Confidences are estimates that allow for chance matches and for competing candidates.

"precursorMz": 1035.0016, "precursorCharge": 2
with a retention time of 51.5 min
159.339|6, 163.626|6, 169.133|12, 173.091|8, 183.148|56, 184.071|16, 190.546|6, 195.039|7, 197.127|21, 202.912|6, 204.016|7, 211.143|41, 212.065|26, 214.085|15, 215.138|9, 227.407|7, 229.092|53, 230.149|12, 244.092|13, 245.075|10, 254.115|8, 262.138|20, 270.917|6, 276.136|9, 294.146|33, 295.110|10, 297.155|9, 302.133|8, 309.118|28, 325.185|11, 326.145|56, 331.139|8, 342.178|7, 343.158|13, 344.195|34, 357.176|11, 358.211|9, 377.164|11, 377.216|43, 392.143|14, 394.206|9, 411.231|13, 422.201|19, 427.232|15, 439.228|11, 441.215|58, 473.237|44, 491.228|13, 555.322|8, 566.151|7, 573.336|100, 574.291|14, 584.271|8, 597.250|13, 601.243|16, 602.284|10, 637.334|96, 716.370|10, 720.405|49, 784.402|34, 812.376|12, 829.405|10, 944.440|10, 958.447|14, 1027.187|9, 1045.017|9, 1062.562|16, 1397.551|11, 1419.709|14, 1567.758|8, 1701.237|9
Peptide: NNPLFDELNEVFPVFM(+15.99)K, strong
Mods: oxidation on M16 | Chemical formula: C96H141N21O28S | Error: -4.3 ppm | Explained intensity: 61% | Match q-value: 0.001
Peaks accounted for: y2 (294.146); y3 (441.215); y5 (637.334); y6 (784.402); b2 (229.092); b3 (326.145); b4 (439.228); y2-CH4SO (230.149); y2-H2O (276.136); y3-CH4SO (377.216); y5-CH4SO (573.336); y6-CH4SO (720.405); y9-CH4SO (1062.562); y12-CH4SO (1419.709); b2-NH3 (212.065); b3-NH3 (309.118); b4-NH3 (422.201); a4 (411.231); internal NPL (325.185); internal NEV (343.158); internal VFP (344.195); internal ELN (357.176); internal PLF (358.211); internal FDE (392.143); internal PLFD (473.237); internal PVFM(+15.99) (491.228)

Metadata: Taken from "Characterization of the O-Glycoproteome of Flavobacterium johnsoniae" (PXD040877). Organism(s): Flavobacterium johnsoniae UW101. Peptides were generated by digestion with trypsin. The mass spectrometer used for acquisition was Orbitrap Fusion Lumos.